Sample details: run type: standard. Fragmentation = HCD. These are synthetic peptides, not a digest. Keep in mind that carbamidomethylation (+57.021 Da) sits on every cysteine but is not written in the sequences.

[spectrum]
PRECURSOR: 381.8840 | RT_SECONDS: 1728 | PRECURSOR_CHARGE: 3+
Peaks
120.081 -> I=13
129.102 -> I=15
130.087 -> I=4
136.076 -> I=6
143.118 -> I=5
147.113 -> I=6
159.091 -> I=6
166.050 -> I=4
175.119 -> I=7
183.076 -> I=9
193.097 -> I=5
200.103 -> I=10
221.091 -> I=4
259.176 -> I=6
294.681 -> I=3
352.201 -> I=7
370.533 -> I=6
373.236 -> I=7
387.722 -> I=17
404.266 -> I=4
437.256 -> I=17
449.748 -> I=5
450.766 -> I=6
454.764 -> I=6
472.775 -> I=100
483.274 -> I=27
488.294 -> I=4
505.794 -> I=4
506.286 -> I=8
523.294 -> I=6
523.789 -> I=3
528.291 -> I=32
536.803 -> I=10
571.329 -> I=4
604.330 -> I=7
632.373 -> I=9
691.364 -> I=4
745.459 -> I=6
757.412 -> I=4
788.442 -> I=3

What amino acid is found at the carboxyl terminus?
R, that is, arginine.

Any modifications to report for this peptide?
Nope.

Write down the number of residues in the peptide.
The peptide has 10 residues.

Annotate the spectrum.
159.091	imm. W
175.119	y1+
183.076	b2-NH3+
200.103	b2+
294.681	y5++
352.201	b4-H2O+
387.722	y6++
437.256	y7++
472.775	y8++
528.291	y9-NH3++
536.803	y9++
571.329	y5-NH3+
757.412	y6-NH3+

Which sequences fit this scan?
AQAVWSRLGR [very high]

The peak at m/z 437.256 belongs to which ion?
Ion y7++ is the peak at m/z 437.256: the last 7 residues (VWSRLGR), charge 2+.